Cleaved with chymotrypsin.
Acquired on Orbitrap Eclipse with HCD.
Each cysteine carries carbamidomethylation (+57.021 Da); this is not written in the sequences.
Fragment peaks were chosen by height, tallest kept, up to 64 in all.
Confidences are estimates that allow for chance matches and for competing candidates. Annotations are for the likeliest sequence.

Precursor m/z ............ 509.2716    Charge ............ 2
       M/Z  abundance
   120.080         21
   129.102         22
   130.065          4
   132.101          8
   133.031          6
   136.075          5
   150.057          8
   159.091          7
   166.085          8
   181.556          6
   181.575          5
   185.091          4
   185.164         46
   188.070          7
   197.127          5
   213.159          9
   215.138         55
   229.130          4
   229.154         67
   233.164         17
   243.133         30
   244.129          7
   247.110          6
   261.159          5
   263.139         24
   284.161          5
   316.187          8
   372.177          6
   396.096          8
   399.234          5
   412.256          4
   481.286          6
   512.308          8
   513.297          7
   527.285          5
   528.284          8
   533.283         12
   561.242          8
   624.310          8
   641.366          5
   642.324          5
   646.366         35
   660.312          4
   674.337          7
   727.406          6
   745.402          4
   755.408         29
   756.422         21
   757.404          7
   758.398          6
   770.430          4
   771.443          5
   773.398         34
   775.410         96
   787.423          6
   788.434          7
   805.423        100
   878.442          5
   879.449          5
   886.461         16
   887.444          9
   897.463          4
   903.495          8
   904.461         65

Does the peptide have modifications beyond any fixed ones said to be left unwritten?
No.

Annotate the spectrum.
166.09	y1+
263.14	y2+
533.28	y4+
646.37	y5+
775.41	y6+
904.46	y7+
243.13	b2+
372.18	b3+
641.37	b5+
755.41	b6+
757.40	y6-H2O+
215.14	a2+
727.41	a6+
399.23	int(ELR)
481.29	int(LRNP)
120.08	immonium F

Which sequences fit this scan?
LEELRNPF (0.99)

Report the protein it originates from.
Myelin-oligodendrocyte glycoprotein (MOG, Q16653), residues 240 to 247.

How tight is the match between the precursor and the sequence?
The theoretical value, m/z 509.2718, yields a relative error of -0.4 ppm.

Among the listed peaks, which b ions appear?
b2, b3, b5 and b6.

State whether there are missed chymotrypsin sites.
The missed-cleavage count is 2, with no cut after L1 and L4.